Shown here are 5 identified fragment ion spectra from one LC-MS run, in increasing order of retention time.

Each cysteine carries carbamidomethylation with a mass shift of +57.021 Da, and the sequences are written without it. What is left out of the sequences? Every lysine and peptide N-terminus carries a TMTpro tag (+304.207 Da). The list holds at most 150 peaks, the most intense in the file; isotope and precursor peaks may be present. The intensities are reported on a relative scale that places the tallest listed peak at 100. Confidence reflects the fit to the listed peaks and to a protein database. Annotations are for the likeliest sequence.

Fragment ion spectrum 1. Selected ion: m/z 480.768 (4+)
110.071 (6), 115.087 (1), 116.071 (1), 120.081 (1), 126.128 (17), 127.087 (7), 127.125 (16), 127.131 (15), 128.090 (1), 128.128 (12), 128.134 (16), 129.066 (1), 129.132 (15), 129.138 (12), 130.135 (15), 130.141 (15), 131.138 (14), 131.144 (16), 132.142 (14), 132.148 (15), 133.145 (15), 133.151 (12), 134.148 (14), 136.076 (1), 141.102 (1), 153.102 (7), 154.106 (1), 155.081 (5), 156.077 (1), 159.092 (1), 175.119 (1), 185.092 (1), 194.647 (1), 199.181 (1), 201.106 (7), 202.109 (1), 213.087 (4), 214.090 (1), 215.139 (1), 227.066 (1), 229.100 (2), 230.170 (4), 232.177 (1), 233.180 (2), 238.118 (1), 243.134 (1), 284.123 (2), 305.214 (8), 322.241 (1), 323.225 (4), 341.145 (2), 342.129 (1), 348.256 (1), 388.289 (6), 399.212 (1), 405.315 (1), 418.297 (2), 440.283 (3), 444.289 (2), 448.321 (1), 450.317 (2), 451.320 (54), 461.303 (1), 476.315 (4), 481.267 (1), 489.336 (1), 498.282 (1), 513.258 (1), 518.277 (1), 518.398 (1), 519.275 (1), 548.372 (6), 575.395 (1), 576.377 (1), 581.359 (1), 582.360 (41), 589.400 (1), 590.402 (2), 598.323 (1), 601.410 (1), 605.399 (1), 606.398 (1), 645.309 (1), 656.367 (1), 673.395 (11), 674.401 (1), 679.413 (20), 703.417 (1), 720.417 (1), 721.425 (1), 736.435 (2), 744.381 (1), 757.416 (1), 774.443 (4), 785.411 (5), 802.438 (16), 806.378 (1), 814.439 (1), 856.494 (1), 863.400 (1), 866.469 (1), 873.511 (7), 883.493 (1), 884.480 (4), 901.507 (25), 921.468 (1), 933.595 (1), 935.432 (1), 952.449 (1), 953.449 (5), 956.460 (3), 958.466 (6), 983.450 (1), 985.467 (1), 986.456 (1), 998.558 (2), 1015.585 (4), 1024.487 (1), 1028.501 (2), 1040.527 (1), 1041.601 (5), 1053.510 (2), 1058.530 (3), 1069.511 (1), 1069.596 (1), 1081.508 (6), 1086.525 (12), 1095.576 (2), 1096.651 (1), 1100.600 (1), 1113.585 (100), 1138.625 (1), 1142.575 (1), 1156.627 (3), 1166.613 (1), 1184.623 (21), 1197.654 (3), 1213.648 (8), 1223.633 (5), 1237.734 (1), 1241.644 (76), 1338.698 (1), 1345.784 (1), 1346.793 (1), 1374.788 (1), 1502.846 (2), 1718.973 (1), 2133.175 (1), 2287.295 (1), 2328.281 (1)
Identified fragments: 451.32 y(1), 582.36 y(2), 679.41 y(3), 736.44 y(4), 673.40 b(3), 802.44 b(4), 901.51 b(5), 998.56 b(6), 1113.59 b(7), 1184.62 b(8), 1241.64 b(9), 1338.70 b(10), 1100.60 y(8)-H2O, 656.37 b(3)-NH3, 785.41 b(4)-NH3, 883.49 b(5)-H2O, 884.48 b(5)-NH3, 1095.58 b(7)-H2O, 1166.61 b(8)-H2O, 1223.63 b(9)-H2O, 774.44 a(4), 873.51 a(5), 1156.63 a(8), 1213.65 a(9), 127.09 internal-GP-CO, 129.07 internal-AG, 155.08 internal-GP, 185.09 internal-PD-CO, 201.11 internal-PM-CO, 213.09 internal-PD, 229.10 internal-PM, 284.12 internal-PDA, 341.15 internal-PDAG, 342.13 internal-PDE, 305.21 whole tag, 126.13 reporter ion, 127.13 reporter ion, 127.13 reporter ion, 128.13 reporter ion, 128.13 reporter ion, 129.13 reporter ion, 129.14 reporter ion, 130.14 reporter ion, 130.14 reporter ion, 131.14 reporter ion, 131.14 reporter ion, 132.14 reporter ion, 132.15 reporter ion, 133.15 reporter ion, 133.15 reporter ion, 134.15 reporter ion, 128.09 internal-GP-CO 13C, 202.11 internal-PM-CO 13C, 214.09 internal-PD 13C, 674.40 b(3) 13C
Candidates, best first:
1) RPDEVPDAGPMK: 99%

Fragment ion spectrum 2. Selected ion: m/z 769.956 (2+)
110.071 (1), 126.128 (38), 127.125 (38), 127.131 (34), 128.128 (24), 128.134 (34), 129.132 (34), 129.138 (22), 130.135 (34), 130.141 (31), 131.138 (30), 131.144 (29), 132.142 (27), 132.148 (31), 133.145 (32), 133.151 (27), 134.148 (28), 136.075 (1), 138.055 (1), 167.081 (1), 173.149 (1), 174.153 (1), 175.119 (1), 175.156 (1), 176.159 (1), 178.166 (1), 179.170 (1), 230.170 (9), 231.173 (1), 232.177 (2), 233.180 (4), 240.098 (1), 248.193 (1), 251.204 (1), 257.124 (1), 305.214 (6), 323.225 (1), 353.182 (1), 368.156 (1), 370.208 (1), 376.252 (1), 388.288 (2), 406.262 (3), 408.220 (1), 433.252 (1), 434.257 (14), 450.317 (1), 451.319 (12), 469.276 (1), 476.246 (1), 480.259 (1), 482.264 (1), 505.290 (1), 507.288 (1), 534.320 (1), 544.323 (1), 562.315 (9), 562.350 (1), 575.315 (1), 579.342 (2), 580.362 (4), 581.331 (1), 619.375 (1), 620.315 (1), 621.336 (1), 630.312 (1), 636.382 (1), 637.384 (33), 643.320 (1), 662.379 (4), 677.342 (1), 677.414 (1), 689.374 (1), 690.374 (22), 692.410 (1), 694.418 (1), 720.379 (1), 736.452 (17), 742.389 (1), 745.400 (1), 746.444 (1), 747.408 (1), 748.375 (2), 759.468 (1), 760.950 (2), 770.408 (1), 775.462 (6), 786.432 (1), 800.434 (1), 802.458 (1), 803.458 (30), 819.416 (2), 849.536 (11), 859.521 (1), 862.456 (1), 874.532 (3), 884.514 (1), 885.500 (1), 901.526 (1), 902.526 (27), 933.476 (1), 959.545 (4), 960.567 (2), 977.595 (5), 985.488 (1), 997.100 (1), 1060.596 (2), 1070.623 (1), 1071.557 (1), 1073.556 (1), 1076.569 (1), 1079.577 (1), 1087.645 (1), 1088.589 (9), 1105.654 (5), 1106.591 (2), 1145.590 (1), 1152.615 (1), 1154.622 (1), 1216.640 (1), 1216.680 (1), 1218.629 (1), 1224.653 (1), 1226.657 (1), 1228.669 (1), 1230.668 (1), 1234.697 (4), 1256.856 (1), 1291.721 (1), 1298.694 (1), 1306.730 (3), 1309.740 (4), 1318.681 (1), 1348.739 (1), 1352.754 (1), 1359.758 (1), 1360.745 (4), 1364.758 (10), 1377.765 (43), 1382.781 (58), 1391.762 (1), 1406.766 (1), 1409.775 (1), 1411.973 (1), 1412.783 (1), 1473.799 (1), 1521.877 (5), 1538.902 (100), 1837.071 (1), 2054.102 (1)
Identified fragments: 451.32 y(1), 580.36 y(2), 637.38 y(3), 736.45 y(4), 849.54 y(5), 977.60 y(6), 1105.65 y(7), 434.26 b(1), 562.32 b(2), 690.37 b(3), 803.46 b(4), 902.53 b(5), 959.55 b(6), 1088.59 b(7), 562.35 y(2)-H2O, 619.38 y(3)-H2O, 960.57 y(6)-NH3, 1087.65 y(7)-H2O, 544.32 y(7)-H2O²⁺, 786.43 b(4)-NH3, 884.51 b(5)-H2O, 885.50 b(5)-NH3, 1071.56 b(7)-NH3, 406.26 a(1), 534.32 a(2), 662.38 a(3), 775.46 a(4), 874.53 a(5), 1060.60 a(7), 760.95 precursor-H2O²⁺, 1538.90 precursor, 257.12 internal-QQ, 370.21 internal-QQL, 469.28 internal-QQLV, 305.21 whole tag, 126.13 reporter ion, 127.13 reporter ion, 127.13 reporter ion, 128.13 reporter ion, 128.13 reporter ion, 129.13 reporter ion, 129.14 reporter ion, 130.14 reporter ion, 130.14 reporter ion, 131.14 reporter ion, 131.14 reporter ion, 132.14 reporter ion, 132.15 reporter ion, 133.15 reporter ion, 133.15 reporter ion, 134.15 reporter ion
Candidates, best first:
1) EQQLVGEK: 99%

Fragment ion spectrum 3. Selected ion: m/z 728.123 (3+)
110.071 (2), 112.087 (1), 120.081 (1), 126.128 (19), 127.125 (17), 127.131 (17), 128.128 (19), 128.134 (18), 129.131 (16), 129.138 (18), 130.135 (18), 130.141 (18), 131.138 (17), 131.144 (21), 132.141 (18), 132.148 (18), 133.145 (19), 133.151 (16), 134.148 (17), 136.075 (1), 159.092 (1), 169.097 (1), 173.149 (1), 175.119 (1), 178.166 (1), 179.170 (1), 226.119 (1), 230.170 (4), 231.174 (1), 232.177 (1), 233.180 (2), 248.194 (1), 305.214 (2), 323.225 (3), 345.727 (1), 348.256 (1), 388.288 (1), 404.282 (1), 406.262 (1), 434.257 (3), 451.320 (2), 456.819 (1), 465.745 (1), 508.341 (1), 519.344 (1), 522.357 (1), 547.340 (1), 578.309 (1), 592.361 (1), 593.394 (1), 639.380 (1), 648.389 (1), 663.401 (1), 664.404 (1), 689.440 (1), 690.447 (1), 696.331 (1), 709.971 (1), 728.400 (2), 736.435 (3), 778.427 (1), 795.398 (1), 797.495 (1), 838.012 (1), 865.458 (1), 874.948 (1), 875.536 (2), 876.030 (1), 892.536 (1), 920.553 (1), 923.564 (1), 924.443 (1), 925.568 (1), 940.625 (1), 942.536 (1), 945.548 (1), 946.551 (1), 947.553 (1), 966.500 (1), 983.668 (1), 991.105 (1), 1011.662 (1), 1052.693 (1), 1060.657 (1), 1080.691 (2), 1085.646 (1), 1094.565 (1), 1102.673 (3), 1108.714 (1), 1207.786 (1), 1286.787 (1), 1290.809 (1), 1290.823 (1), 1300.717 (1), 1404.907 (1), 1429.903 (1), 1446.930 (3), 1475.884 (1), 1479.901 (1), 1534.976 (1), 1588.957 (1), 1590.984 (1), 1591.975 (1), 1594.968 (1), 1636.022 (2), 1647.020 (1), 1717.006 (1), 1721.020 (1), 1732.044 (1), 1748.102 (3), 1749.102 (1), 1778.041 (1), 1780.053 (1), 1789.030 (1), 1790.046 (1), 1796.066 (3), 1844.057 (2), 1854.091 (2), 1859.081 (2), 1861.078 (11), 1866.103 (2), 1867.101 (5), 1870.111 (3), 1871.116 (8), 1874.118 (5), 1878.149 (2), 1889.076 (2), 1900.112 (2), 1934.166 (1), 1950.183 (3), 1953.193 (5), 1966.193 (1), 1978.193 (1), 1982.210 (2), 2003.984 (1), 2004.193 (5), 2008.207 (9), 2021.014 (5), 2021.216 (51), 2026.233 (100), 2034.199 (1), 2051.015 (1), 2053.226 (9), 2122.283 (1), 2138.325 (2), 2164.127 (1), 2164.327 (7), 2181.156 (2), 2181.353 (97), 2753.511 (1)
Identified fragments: 451.32 y(1), 508.34 y(2), 639.38 y(3), 736.44 y(4), 892.54 y(5), 1102.67 y(7), 1534.98 y(8), 1636.02 y(9), 434.26 b(1), 547.34 b(2), 648.39 b(3), 1080.69 b(4), 1290.82 b(6), 1446.93 b(7), 838.01 b(9)²⁺, 1732.04 b(10), 1085.65 y(7)-NH3, 1429.90 b(7)-NH3, 406.26 a(1), 519.34 a(2), 1052.69 a(4), 112.09 Imm-R-NH3, 305.21 whole tag, 126.13 reporter ion, 127.13 reporter ion, 127.13 reporter ion, 128.13 reporter ion, 128.13 reporter ion, 129.13 reporter ion, 129.14 reporter ion, 130.14 reporter ion, 130.14 reporter ion, 131.14 reporter ion, 131.14 reporter ion, 132.14 reporter ion, 132.15 reporter ion, 133.15 reporter ion, 133.15 reporter ion, 134.15 reporter ion
Candidates, best first:
1) EITKPLRPMGK: 90%

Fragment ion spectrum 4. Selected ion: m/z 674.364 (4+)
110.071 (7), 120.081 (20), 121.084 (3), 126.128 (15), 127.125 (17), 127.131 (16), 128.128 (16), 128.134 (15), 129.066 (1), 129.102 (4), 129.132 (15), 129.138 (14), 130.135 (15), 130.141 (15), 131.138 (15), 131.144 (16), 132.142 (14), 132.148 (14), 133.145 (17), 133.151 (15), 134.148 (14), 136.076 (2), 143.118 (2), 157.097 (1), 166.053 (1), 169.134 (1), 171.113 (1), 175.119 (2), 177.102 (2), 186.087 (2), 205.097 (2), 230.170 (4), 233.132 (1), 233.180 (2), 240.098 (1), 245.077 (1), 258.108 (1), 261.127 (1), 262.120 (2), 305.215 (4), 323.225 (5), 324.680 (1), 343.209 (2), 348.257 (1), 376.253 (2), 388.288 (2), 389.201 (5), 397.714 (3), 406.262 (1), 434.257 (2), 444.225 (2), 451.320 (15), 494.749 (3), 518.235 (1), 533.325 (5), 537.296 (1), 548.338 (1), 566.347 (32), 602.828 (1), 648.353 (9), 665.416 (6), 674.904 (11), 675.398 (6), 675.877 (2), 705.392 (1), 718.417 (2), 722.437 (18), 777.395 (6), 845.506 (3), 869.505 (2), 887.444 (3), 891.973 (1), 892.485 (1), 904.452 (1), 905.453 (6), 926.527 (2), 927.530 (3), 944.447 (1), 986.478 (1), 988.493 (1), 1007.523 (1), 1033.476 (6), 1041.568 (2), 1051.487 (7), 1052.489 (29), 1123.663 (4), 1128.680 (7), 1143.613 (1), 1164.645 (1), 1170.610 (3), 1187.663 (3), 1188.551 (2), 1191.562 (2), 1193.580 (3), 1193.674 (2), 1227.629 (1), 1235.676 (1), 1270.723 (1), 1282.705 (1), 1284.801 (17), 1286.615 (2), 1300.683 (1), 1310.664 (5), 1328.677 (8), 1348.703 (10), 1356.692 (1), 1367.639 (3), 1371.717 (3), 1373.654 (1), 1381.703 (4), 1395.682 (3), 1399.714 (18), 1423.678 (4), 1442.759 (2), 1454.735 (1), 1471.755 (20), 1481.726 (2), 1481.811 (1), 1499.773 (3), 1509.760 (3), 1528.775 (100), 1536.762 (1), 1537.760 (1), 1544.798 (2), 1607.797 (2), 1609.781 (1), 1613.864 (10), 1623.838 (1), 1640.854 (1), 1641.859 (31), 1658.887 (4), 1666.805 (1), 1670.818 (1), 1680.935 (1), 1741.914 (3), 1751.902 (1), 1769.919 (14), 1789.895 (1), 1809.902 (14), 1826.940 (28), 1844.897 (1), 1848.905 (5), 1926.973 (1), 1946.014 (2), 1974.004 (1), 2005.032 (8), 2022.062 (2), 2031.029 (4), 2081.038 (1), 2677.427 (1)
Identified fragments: 451.32 y(1), 566.35 y(2), 665.42 y(3), 722.44 y(4), 869.51 y(5), 926.53 y(6), 718.42 b(3), 1041.57 b(6), 1170.61 b(7), 1227.63 b(8), 1328.68 b(9), 1399.71 b(10), 1640.85 b(13), 548.34 y(2)-H2O, 1310.66 b(9)-H2O, 1381.70 b(10)-H2O, 1509.76 b(12)-H2O, 1623.84 b(13)-NH3, 1751.90 b(14)-NH3, 1300.68 a(9), 1371.72 a(10), 262.12 internal-GFG, 120.08 Imm-F, 305.22 whole tag, 126.13 reporter ion, 127.13 reporter ion, 127.13 reporter ion, 128.13 reporter ion, 128.13 reporter ion, 129.13 reporter ion, 129.14 reporter ion, 130.14 reporter ion, 130.14 reporter ion, 131.14 reporter ion, 131.14 reporter ion, 132.14 reporter ion, 132.15 reporter ion, 133.15 reporter ion, 133.15 reporter ion, 134.15 reporter ion, 121.08 Imm-F 13C
Candidates, best first:
1) QERPPEEGTAAGLQGFGVDK: 98%

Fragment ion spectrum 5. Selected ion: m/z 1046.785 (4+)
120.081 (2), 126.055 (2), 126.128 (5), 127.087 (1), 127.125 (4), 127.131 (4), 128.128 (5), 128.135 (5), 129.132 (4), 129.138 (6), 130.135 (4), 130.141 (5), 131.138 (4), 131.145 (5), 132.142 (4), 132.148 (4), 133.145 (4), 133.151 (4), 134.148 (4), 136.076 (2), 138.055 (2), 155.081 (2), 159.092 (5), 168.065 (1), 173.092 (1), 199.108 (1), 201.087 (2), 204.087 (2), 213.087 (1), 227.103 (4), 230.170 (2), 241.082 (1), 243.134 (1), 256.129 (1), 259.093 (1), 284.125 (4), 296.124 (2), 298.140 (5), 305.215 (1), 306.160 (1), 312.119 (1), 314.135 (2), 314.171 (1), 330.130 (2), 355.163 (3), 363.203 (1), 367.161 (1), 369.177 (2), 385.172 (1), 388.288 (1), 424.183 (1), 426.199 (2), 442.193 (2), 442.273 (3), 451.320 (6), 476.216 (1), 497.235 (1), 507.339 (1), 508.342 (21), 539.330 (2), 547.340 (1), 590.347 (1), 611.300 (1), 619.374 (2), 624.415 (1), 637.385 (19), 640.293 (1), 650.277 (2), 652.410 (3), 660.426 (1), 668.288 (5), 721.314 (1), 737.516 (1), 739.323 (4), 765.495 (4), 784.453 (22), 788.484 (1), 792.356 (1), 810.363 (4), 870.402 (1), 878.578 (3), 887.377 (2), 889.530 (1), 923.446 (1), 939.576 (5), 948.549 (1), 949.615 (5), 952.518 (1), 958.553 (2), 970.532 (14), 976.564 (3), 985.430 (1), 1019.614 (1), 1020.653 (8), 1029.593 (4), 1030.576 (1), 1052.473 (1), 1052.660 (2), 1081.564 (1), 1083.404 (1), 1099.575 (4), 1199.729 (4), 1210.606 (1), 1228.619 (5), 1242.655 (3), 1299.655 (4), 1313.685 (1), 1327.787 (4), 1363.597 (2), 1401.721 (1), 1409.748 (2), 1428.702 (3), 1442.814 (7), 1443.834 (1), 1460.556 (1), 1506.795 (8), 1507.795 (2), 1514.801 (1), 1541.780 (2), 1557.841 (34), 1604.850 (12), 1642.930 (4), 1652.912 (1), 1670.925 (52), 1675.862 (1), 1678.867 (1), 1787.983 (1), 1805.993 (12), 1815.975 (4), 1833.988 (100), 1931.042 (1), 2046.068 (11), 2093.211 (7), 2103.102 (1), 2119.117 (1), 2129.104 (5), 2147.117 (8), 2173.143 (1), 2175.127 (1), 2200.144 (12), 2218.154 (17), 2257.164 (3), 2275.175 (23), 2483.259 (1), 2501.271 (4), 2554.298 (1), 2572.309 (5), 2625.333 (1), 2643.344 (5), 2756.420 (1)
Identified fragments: 451.32 y(1), 508.34 y(2), 637.39 y(3), 784.45 y(4), 970.53 y(5), 1099.58 y(6), 1228.62 y(7), 1299.66 y(8), 1428.70 y(9), 1541.78 y(10), 737.52 b(1), 939.58 b(3), 1052.66 b(4), 1199.73 b(5), 1327.79 b(6), 1442.81 b(7), 1557.84 b(8), 1670.93 b(9), 1833.99 b(10), 1931.04 b(11), 2046.07 b(12), 2147.12 b(13), 2218.15 b(14), 2275.18 b(15), 2501.27 b(17), 2572.31 b(18), 2643.34 b(19), 2756.42 b(20), 619.37 y(3)-H2O, 952.52 y(5)-H2O, 1081.56 y(6)-H2O, 1210.61 y(7)-H2O, 1652.91 b(9)-H2O, 1815.98 b(10)-H2O, 2129.10 b(13)-H2O, 2200.14 b(14)-H2O, 2257.16 b(15)-H2O, 2483.26 b(17)-H2O, 2554.30 b(18)-H2O, 2625.33 b(19)-H2O, 1642.93 a(9), 1805.99 a(10), 2119.12 a(13), 127.09 internal-GP-CO, 155.08 internal-GP, 173.09 internal-TA, 199.11 internal-PE-CO, 201.09 internal-EA, 213.09 internal-PD, 227.10 internal-PE, 241.08 internal-EE-H2O, 243.13 internal-LE, 259.09 internal-EE, 284.13 internal-GPE, 296.12 internal-PDT-H2O, 298.14 internal-PEA, 312.12 internal-EAE-H2O, 314.14 internal-PDT, 314.17 internal-ALE, 330.13 internal-EAE, 355.16 internal-AGPE, 369.18 internal-PEAA, 385.17 internal-PDTA, 442.19 internal-PDTAG, 611.30 internal-PEAALE, 120.08 Imm-F, 136.08 Imm-Y, 159.09 Imm-W, 305.22 whole tag, 126.13 reporter ion, 127.13 reporter ion, 127.13 reporter ion, 128.13 reporter ion, 128.14 reporter ion, 129.13 reporter ion, 129.14 reporter ion, 130.14 reporter ion, 130.14 reporter ion, 131.14 reporter ion, 131.15 reporter ion, 132.14 reporter ion, 132.15 reporter ion, 133.15 reporter ion, 133.15 reporter ion, 134.15 reporter ion
Candidates, best first:
1) KSDLFQDDLYPDTAGPEAALEAEEWFEGK: 99%

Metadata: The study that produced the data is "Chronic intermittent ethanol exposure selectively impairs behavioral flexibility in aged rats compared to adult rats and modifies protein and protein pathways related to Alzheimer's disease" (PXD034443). Sample origin: Rattus norvegicus. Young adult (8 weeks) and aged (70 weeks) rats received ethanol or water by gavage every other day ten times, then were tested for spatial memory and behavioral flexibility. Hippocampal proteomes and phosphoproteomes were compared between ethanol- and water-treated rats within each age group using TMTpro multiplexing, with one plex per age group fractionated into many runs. Sample details: material: hippocampus; time: young adult (8 weeks old at start); tmt mix: ethanol gavage and water gavage rats; fraction: 20. The protease used was trypsin. Mass spectrometer used: Q Exactive HF.